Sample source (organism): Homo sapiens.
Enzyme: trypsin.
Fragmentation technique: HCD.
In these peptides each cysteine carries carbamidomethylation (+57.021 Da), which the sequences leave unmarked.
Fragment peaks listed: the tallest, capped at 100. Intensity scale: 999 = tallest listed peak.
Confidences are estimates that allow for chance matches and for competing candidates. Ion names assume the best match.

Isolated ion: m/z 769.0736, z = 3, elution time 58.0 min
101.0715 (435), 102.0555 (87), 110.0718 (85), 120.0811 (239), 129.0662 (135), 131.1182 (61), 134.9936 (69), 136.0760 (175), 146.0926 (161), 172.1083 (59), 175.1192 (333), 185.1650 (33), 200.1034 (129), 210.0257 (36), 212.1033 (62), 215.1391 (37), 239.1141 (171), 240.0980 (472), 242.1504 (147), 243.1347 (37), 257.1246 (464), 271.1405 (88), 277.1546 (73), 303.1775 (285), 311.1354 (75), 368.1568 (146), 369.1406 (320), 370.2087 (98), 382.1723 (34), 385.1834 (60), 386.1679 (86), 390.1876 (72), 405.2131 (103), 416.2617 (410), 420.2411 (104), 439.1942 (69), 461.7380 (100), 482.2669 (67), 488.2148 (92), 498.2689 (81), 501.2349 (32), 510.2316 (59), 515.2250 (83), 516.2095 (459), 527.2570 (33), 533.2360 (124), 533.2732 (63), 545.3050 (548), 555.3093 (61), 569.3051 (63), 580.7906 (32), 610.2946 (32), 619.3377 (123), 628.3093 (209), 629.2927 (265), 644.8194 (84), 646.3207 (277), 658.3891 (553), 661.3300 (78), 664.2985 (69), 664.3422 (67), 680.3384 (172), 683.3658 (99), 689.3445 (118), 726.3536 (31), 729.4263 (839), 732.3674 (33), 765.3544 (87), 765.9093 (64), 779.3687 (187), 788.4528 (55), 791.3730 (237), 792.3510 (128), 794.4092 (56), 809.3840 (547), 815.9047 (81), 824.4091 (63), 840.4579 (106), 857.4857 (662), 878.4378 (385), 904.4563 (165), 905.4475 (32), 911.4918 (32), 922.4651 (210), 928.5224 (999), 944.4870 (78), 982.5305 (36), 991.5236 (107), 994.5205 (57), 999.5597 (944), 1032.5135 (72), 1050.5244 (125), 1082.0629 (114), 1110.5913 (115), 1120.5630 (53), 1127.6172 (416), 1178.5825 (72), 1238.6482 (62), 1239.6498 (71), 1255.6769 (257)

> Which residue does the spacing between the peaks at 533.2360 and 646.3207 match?
Peak-to-peak difference 113.0847; matches leucine or isoleucine (L/I), residue mass 113.0841.

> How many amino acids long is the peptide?
19 residues.

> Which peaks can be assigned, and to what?
y1 175.1192, y2 303.1775, y3 416.2617, y4 545.3050, y5 658.3891, y6 729.4263, y7 857.4857, y8 928.5224, y9 999.5597, y10 1127.6172, y11 1255.6769, b2 257.1246, b3 386.1679, b4 533.2360, b5 646.3207, b6 809.3840, b7 922.4651, b8 1050.5244, b9 1178.5825, y7-NH3 840.4579, y7-H2O^2 420.2411, y8-NH3 911.4918, y9-NH3 982.5305, y10-NH3 1110.5913, y10-H2O^2 555.3093, y11-NH3 1238.6482, y11-H2O^2 619.3377, y12-H2O^2 683.3658, b2-H2O 239.1141, b2-NH3 240.0980, b3-H2O 368.1568, b3-NH3 369.1406, b4-H2O 515.2250, b4-NH3 516.2095, b5-H2O 628.3093, b5-NH3 629.2927, b6-H2O 791.3730, b6-NH3 792.3510, b7-H2O 904.4563, b7-NH3 905.4475, b8-H2O 1032.5135, a1 101.0715, internal-QA-CO 172.1083, internal-QA 200.1034, internal-LE-CO 215.1391, internal-LQ 242.1504, internal-LE 243.1347, internal-QAA 271.1405, internal-LY 277.1546, internal-LQQ 370.2087, internal-QQQ 385.1834, internal-YLQ 405.2131, internal-LQQQ 498.2689, internal-YLQQ 533.2732, immonium E 102.0555, immonium F 120.0811, immonium Y 136.0760, y11-NH3 isotope 1239.6498

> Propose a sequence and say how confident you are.
QQEFLYLQQQAAQALELQR, probability 99%

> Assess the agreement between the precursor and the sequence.
Calculation gives m/z 769.0694, hence an error of +5.5 ppm.